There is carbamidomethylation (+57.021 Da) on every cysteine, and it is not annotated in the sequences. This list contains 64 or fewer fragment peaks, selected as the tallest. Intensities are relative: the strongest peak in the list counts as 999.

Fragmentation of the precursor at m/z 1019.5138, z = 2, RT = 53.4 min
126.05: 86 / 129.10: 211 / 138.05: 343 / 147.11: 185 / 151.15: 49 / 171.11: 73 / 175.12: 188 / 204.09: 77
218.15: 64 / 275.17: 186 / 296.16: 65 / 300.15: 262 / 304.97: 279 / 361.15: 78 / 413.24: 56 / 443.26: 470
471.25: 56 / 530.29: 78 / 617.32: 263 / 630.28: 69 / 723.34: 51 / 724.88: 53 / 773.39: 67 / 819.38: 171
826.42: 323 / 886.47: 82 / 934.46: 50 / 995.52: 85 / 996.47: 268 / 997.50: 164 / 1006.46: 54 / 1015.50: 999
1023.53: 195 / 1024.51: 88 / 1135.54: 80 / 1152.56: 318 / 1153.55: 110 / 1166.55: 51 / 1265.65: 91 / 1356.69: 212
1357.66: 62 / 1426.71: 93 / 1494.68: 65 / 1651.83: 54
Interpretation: LGELTMQLHPVSDSSPAGAK - 0.99
Elemental formula: C87H144N24O30S
Precursor error: -3.5 ppm
Matched intensity: 60%
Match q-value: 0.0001
Species: Mus musculus
Assigned peaks: 1015.50 is y11; 443.26 is y5; 1152.56 is y12; 617.32 is y7; 300.15 is b3; 129.10 is y1-H2O; 1023.53 is b9; 275.17 is y3; 147.11 is y1; 819.38 is y9; 997.50 is y11-H2O; 1265.65 is y13; 886.47 is b8; 1135.54 is y12-NH3; 530.29 is y6; 361.15 is internal TMQ; 171.11 is b2; 773.39 is b7; 218.15 is y2; 413.24 is b4; 934.46 is y18^2

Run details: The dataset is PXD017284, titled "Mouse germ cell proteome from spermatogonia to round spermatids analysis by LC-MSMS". Organism of origin: Mus musculus. The sample: material: male germ cells; fraction: fraction 3. Protein digestion was performed with trypsin. Data were collected with HCD fragmentation on Q Exactive HF.